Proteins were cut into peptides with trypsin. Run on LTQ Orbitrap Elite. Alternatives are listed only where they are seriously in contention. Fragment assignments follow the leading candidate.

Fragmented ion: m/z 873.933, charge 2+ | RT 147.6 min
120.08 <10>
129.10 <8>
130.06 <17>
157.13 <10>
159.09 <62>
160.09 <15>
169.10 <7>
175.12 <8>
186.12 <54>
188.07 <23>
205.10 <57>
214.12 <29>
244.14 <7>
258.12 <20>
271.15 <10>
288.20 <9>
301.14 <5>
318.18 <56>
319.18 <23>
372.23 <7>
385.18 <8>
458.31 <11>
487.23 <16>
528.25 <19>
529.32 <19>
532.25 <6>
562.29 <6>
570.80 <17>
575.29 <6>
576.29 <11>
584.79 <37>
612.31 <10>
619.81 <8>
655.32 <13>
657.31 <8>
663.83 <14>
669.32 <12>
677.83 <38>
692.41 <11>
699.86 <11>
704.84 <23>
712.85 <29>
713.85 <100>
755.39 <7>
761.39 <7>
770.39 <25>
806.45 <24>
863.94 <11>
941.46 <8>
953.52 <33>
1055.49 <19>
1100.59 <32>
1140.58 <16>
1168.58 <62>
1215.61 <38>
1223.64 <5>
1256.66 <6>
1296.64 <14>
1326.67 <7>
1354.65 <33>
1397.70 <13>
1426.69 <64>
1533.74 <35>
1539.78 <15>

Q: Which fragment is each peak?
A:
m/z 175.12: y1 +R
m/z 288.20: y2 +L
m/z 458.31: y4 +GI
m/z 806.45: y7 +NYA
m/z 953.52: y8 +F
m/z 1100.59: y9 +F
m/z 1215.61: y10 +D
m/z 1533.74: y13 +GNF
m/z 214.12: b2 +NV
m/z 385.18: b4 +GN
m/z 532.25: b5 +F
m/z 186.12: a2
m/z 120.08: imm(F)

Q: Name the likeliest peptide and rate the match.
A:
1. NVGNFDFFNYAGILR [very high]

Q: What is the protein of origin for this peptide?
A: Beta-glucuronidase (HPBE_LOCUS13996, A0A183FZ52), residues 196 to 210.